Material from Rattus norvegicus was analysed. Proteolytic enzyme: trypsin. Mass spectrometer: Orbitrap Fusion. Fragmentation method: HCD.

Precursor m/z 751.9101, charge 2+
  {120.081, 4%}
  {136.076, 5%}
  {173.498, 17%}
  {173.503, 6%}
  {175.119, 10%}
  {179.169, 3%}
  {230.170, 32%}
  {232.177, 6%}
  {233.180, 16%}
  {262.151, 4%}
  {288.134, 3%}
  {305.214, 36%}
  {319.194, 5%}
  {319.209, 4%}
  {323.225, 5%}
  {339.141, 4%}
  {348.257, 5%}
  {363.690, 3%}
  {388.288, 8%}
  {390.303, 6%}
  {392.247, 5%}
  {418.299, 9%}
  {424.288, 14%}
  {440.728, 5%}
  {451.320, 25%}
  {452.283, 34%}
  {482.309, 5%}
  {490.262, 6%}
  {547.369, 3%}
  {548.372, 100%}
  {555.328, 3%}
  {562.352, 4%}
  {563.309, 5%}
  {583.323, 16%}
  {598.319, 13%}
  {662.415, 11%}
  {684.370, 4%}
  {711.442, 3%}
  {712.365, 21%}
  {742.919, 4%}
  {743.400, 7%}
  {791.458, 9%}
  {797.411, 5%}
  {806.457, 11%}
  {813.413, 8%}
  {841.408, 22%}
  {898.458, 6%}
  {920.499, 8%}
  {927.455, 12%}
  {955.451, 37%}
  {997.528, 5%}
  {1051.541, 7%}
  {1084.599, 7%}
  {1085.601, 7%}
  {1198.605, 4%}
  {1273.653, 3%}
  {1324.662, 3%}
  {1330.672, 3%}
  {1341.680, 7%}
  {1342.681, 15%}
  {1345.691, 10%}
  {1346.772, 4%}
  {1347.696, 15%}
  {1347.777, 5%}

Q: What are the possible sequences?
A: [TMTpro]-FMEENPK[TMTpro]
Confidence: 99%

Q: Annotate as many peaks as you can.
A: 451.320: y1 | 548.372: y2 | 662.415: y3 | 791.458: y4 | 920.499: y5 | 1051.541: y6 | 452.283: b1 | 583.323: b2 | 712.365: b3 | 841.408: b4 | 955.451: b5 | 424.288: a1 | 555.328: a2 | 684.370: a3 | 813.413: a4 | 927.455: a5 | 743.400: p-NH3^2 | 120.081: imm F | 305.214: tag ion

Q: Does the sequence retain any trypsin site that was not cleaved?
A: No site was missed.

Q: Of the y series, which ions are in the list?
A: y1, y2, y3, y4, y5 and y6.

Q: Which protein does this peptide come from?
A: Solute carrier family 35 member G2 (Slc35g2, Q5M7A3), residues 48 to 54.

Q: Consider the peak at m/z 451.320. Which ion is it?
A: m/z 451.320 is due to y1, that is, the last residue (K), charge 1+.